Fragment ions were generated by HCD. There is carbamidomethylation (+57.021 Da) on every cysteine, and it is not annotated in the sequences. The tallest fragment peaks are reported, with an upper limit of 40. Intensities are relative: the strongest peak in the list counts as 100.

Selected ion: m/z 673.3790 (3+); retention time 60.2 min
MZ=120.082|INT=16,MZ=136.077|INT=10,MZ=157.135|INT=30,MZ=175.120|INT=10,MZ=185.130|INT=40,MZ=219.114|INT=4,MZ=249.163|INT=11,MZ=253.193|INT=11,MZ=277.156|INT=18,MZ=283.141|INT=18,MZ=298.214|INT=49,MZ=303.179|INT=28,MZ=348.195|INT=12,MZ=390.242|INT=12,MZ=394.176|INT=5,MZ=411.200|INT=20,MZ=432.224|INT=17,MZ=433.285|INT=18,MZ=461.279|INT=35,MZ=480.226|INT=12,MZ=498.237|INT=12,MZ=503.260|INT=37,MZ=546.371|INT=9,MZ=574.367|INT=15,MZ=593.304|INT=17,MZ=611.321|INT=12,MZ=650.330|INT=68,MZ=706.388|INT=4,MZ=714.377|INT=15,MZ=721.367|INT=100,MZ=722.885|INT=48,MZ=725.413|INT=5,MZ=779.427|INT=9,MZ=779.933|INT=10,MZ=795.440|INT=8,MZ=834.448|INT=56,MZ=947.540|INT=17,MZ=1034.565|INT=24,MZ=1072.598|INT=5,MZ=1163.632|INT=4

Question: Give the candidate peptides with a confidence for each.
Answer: ALLYLPGQQSLLAFAEQR [secure]

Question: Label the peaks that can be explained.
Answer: y1 (175.120), y2 (303.179), y3 (432.224), y4 (503.260), y5 (650.330), y6 (721.367), y7 (834.448), y8 (947.540), y9 (1034.565), y13(2+) (722.885), y14(2+) (779.427), b2 (185.130), b3 (298.214), b4 (461.279), b5 (574.367), y13-NH3(2+) (714.377), a2 (157.135), a4 (433.285), a5 (546.371), AF internal (219.114), LY-CO internal (249.163), LY internal (277.156), PGQ internal (283.141), LLY internal (390.242), PGQQ internal (411.200), PGQQS internal (498.237), PGQQSL internal (611.321), imm(F) (120.082), imm(Y) (136.077), y14(2+) iso1 (779.933)

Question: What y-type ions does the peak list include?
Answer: y1, y2, y3, y4, y5, y6, y7, y8, y9, y13 and y14.

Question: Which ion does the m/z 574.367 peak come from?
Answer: Identity of m/z 574.367: b5 - the first 5 residues (ALLYL), charge 1+.